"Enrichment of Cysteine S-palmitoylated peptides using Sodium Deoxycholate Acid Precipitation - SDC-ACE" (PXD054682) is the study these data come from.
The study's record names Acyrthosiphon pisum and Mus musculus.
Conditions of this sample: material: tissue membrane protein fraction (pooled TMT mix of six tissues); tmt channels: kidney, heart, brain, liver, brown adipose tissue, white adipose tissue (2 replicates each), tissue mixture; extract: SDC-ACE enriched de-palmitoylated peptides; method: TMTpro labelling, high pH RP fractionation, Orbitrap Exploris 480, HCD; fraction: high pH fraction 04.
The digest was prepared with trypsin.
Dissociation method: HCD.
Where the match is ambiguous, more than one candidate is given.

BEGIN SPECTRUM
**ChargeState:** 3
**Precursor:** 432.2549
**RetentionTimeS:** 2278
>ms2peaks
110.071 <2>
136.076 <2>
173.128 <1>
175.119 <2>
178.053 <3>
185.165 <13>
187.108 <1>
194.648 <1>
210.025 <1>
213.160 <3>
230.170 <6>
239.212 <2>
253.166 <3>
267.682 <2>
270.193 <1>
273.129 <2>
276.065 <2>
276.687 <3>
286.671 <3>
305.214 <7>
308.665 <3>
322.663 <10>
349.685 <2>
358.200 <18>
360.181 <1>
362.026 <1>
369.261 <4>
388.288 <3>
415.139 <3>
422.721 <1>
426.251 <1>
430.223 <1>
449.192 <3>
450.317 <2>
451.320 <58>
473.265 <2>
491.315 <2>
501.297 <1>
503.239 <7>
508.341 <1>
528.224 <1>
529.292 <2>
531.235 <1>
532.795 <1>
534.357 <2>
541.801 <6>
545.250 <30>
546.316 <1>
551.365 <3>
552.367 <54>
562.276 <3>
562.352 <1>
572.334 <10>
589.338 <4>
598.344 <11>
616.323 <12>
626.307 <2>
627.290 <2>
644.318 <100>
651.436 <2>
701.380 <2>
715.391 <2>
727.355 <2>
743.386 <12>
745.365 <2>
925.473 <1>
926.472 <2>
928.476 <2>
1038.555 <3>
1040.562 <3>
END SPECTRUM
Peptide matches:
1. VLRC[Carbamidomethyl]DVTK[TMTpro]	near certain
Modified residues: carbamidomethylation on C4 and a TMTpro tag on K8
Molecular formula: C49[13C]7H100N14[15N]2O16S
Monoisotopic mass: 1293.7399 Da
Precursor mass error: +2.3 ppm
Explained intensity: 75%
Bonds covered: 7 of 7
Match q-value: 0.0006
Protein match: Indolethylamine N-methyltransferase (Inmt, P40936)
Annotation: 451.320 y1+, 552.367 y2+, 276.687 y2++, 651.436 y3+, 541.801 y6++, 598.344 y7++, 213.160 b2+, 369.261 b3+, 529.292 b4+, 644.318 b5+, 322.663 b5++, 743.386 b6+, 422.721 b7++, 534.357 y2-H2O+, 267.682 y2-H2O++, 532.795 y6-H2O++, 589.338 y7-H2O++, 626.307 b5-H2O+, 627.290 b5-NH3+, 185.165 a2+, 501.297 a4+, 616.323 a5+, 715.391 a6+, 426.251 precursor-H2O+++, 270.193 int. LR, 276.065 int. C[Carbamidomethyl]D, 430.223 int. LRC[Carbamidomethyl], 531.235 int. RC[Carbamidomethyl]DV, 545.250 int. LRC[Carbamidomethyl]D, 305.214 tag ion